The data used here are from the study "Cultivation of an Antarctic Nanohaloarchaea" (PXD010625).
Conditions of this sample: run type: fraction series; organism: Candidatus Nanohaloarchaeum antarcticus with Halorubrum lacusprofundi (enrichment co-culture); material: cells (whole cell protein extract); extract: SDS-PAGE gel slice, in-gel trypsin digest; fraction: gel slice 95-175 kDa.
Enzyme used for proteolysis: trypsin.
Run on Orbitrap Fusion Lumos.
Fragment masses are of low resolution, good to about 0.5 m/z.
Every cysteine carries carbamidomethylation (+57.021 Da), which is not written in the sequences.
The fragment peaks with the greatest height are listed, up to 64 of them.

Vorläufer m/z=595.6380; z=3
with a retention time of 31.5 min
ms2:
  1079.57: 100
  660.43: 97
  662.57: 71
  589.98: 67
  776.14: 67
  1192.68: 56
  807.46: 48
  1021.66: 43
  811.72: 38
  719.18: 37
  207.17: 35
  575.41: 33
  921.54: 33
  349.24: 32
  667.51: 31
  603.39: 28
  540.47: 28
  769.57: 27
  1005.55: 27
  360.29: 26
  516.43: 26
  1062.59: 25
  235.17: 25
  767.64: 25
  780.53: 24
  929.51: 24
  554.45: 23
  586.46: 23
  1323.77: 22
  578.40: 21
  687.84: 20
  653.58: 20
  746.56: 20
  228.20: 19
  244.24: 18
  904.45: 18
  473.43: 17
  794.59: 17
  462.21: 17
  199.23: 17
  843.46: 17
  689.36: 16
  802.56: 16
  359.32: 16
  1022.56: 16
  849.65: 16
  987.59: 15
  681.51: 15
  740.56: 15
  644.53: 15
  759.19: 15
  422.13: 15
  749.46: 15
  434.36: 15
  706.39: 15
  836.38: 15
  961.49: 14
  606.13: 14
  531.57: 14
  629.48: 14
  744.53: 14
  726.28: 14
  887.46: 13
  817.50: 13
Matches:
1. YANLMLGTNFGSGSKPK - 0.99
Modified residues: none; Elemental formula: C79H125N21O24S; Calculated mass: 1783.8927 Da; Mass error: -0.3 ppm; Share of listed intensity explained: 60%; Bonds covered: 12 of 16; Measured neutral mass: 1783.892 Da
Marked peaks:
1079.57 → y11
660.43 → y7
662.57 → y13++
589.98 → parent-H2O+++
776.14 → y15++
1192.68 → y12
807.46 → y8
811.72 → y16++
719.18 → y14++
207.17 → a2
575.41 → b5-H2O
921.54 → y9
349.24 → b3
603.39 → y6
540.47 → y11++
1005.55 → y10-NH3
516.43 → y5
1062.59 → y11-NH3
235.17 → b2
554.45 → b10-H2O++
1323.77 → y13
653.58 → y13-H2O++
244.24 → y2
462.21 → b4
689.36 → b6-NH3
802.56 → y16-H2O++
706.39 → b6